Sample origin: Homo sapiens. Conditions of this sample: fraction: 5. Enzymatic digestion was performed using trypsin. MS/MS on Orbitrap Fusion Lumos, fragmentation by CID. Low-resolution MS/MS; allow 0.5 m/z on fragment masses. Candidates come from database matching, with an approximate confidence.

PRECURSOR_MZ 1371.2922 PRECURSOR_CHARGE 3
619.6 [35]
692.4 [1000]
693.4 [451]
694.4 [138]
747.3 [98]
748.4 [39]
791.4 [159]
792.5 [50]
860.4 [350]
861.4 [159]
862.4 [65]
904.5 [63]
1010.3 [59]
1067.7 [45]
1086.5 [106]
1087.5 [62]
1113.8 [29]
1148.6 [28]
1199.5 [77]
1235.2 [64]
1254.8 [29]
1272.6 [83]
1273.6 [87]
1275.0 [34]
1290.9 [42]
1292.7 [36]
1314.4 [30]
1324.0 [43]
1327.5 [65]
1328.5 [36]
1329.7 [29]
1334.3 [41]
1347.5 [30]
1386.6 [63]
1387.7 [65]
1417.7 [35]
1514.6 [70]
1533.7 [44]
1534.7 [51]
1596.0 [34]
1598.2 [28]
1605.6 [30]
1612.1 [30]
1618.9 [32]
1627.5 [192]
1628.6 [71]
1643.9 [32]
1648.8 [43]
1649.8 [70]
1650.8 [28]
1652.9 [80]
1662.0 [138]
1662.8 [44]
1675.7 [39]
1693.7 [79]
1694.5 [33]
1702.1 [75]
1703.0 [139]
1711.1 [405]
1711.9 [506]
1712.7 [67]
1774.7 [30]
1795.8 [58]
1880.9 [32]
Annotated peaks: y6 = 692.4; y7 = 791.4; y8 = 904.5; y9 = 1067.7; b4 = 747.3; b5 = 860.4; b7 = 1086.5; b8 = 1272.6; b9 = 1386.6; b10 = 1533.7; b11 = 1648.8; b28(2+) = 1711.1; b13-H2O = 1774.7; y6 iso1 = 693.4; b4 iso1 = 748.4; y7 iso1 = 792.5; b5 iso1 = 861.4; b7 iso1 = 1087.5; b9 iso1 = 1387.7; b10 iso1 = 1534.7
Sequence: (+229.16)-C(+57.02)VEELPEWNFDGSSTLQSEGSNSDM(+15.99)YLVPAAMFR - 90%
Theoretical neutral mass: 4110.8488 Da; Order not shown by the fragments: C1-E4, P6-E7, G12-M25, P29-R34